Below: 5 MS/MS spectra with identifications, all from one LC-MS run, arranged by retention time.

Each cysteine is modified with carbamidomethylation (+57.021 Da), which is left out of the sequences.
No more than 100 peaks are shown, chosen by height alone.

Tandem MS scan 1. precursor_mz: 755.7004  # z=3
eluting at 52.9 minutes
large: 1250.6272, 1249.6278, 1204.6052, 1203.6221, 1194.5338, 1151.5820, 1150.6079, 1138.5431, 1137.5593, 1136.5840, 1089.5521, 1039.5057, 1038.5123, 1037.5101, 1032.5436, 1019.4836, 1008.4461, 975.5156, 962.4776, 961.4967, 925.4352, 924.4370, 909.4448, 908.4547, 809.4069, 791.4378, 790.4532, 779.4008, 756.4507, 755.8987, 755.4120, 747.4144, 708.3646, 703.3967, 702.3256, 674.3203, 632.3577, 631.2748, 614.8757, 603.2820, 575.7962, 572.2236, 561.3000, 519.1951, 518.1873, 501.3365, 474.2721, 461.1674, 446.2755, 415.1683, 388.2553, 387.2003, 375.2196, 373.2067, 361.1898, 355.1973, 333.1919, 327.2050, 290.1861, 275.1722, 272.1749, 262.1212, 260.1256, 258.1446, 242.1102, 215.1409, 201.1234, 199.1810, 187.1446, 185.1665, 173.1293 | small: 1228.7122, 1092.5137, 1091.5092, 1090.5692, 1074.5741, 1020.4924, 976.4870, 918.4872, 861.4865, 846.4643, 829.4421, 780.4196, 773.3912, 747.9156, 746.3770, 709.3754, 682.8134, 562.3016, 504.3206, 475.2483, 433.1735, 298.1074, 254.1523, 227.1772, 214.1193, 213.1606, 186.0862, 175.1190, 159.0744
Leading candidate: [-17.0265]-QGEYGLASICNGGGGASAMLIQK
Chance of being right: 99%
Mods: cyclisation to pyroglutamate on the N-terminus; Calculated monoisotopic mass: 2264.0566 Da; Explained intensity: 17%; Source protein: Acetyl-CoA acetyltransferase, mitochondrial (ACAT1, P24752); Measured neutral mass: 2264.079 Da
Marked peaks: 275.1722: y2, 388.2553: y3, 501.3365: y4, 790.4532: y7, 861.4865: y8, 975.5156: y10, 1032.5436: y11, 1089.5521: y12, 1203.6221: y13, 298.1074: b3, 461.1674: b4, 518.1873: b5, 631.2748: b6, 258.1446: y2-NH3, 773.3912: y16-H2O²⁺, 433.1735: a4, 519.1951: b5 iso1
Likely co-fragmented peptide: GGFVLLDGETFEVK (2+, m/z 755.90): 361.1898: b4, 474.2721: b5, 809.4069: y7, 924.4370: y8, 1037.5101: y9

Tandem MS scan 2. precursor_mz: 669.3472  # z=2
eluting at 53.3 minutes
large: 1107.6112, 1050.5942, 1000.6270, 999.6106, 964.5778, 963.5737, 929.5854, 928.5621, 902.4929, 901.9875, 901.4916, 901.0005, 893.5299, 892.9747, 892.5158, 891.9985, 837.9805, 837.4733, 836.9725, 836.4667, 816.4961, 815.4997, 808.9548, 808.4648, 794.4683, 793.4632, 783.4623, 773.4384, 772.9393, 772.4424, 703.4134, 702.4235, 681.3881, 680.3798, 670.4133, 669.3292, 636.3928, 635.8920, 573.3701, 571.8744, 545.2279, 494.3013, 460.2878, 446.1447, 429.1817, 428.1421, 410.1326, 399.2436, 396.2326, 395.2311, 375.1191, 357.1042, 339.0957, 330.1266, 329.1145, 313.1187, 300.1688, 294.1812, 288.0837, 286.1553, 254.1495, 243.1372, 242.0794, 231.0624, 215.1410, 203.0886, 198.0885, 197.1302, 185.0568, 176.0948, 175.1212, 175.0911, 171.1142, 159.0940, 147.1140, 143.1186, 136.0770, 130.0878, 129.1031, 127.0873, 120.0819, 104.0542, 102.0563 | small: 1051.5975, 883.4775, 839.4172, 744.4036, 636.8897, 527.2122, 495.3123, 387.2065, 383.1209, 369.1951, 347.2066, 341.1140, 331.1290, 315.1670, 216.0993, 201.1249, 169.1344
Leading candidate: DDGSAVIWVTFK
Chance of being right: 99%
Mods: none; Calculated monoisotopic mass: 1336.6663 Da; Explained intensity: 41%; Source protein: Coactosin-like protein (COTL1, Q14019); Measured neutral mass: 1336.680 Da
Marked peaks: 147.1140: y1, 294.1812: y2, 395.2311: y3, 494.3013: y4, 680.3798: y5, 793.4632: y6, 892.5158: y7, 963.5737: y8, 1050.5942: y9, 1107.6112: y10, 231.0624: b2, 288.0837: b3, 375.1191: b4, 446.1447: b5, 545.2279: b6, 129.1031: y1-H2O, 130.0878: y1-NH3, 357.1042: b4-H2O, 428.1421: b5-H2O, 527.2122: b6-H2O, 198.0885: internal GSA-H2O, 216.0993: internal GSA, 315.1670: internal GSAV, 331.1290: internal DGSA, 369.1951: internal WVT-H2O, 387.2065: internal WVT, 399.2436: internal VIW, 120.0819: imm F, 159.0940: imm W, 396.2326: y3 iso1, 681.3881: y5 iso1, 794.4683: y6 iso1, 964.5778: y8 iso1, 1051.5975: y9 iso1

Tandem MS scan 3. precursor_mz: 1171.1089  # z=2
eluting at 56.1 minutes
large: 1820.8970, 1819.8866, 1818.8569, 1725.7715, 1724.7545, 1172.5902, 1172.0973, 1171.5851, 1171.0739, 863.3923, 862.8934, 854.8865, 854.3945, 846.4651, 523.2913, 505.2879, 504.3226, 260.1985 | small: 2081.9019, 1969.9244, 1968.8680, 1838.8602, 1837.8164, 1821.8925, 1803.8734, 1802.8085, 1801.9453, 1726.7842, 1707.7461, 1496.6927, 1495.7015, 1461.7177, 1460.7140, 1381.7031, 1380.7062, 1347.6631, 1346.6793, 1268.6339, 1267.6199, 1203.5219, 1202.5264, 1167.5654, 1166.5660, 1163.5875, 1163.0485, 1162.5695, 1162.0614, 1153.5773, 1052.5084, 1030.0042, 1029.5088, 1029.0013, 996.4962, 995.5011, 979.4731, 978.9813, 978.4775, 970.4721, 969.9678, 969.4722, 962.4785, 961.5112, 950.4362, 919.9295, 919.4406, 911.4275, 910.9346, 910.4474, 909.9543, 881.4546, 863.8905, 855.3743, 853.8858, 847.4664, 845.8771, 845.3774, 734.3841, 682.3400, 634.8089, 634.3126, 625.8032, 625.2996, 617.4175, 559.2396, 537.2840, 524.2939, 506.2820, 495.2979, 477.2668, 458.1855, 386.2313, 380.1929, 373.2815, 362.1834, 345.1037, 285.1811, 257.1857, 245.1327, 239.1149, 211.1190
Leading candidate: ATAENEFVVLKKDVDCAYLR
Chance of being right: 90%
Mods: only the fixed ones; Calculated monoisotopic mass: 2340.1784 Da; Explained intensity: 7%; Source protein: Keratin, type II cuticular Hb5 (KRT85, P78386); Measured neutral mass: 2340.203 Da
Marked peaks: 682.3400: y5, 1819.8866: b16, 910.4474: b16²⁺, 1820.8970: b16 iso1, 1821.8925: b16 iso2

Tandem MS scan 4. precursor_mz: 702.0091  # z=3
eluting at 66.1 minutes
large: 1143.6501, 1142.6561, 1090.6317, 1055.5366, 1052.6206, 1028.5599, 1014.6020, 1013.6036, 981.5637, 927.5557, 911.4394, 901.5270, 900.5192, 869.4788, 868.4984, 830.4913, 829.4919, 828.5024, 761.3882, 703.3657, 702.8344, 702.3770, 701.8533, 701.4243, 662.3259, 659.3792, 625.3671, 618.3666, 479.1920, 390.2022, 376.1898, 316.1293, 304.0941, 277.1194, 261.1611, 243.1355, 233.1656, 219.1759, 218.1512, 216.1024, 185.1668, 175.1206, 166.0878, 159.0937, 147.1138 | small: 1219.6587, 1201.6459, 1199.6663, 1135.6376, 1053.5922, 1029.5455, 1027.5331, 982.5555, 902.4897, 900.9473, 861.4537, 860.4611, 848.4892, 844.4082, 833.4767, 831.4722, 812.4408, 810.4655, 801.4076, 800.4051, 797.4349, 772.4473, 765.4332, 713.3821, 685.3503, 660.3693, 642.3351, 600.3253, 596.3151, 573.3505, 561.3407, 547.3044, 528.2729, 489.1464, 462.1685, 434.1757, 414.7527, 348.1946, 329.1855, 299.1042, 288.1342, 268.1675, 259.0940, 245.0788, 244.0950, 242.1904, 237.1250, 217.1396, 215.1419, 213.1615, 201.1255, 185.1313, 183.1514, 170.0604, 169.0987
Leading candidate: DGMLDDEEFALASHLIEAK
Chance of being right: 90%
Mods: none; Calculated monoisotopic mass: 2102.9830 Da; Explained intensity: 10%; Source protein: EH domain-containing protein 2 (EHD2, Q9NZN4); Measured neutral mass: 2103.005 Da
Marked peaks: 147.1138: y1, 218.1512: y2, 573.3505: y5, 797.4349: y7, 868.4984: y8, 981.5637: y9, 1052.6206: y10, 1199.6663: y11, 844.4082: y15²⁺, 900.9473: y16²⁺, 304.0941: b3, 201.1255: y2-NH3, 329.1855: y3-H2O
Likely co-fragmented peptide: FLELAGLSNLVAR (2+, m/z 701.91): 390.2022: b3, 659.3792: y6, 900.5192: y9, 1013.6036: y10

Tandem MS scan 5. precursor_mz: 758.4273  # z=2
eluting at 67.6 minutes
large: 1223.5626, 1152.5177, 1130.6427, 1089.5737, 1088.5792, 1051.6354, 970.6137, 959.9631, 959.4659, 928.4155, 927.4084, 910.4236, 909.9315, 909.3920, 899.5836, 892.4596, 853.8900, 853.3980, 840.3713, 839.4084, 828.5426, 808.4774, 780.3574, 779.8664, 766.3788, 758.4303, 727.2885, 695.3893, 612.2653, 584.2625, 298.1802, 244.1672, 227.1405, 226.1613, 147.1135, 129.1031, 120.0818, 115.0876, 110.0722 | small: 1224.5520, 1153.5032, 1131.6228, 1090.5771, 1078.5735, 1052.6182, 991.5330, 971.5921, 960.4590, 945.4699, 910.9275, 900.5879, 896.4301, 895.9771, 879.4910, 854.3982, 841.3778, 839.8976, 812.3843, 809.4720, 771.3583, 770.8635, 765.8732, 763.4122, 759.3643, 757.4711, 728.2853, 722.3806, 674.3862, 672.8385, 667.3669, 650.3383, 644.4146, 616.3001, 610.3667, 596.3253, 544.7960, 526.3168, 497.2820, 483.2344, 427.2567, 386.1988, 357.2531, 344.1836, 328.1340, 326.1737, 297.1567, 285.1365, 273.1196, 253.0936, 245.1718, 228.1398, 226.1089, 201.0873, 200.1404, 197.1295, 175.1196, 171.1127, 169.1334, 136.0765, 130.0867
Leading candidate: SANLCAAALAAILTR
Chance of being right: 90%
Mods: only the fixed ones; Calculated monoisotopic mass: 1514.8239 Da; Explained intensity: 7%; Source protein: Hexokinase HKDC1 (HKDC1, Q2TB90); Measured neutral mass: 1514.840 Da
Marked peaks: 175.1196: y1, 644.4146: y6, 828.5426: y8, 899.5836: y9, 970.6137: y10, 1130.6427: y11, 273.1196: b3, 386.1988: b4, 900.5879: y9 iso1

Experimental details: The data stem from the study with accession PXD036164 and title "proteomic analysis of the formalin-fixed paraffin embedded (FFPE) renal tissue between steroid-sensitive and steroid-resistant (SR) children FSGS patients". The origin of the sample is Homo sapiens. The digestion used trypsin. Fragment spectra were generated by HCD and measured on Q Exactive HF.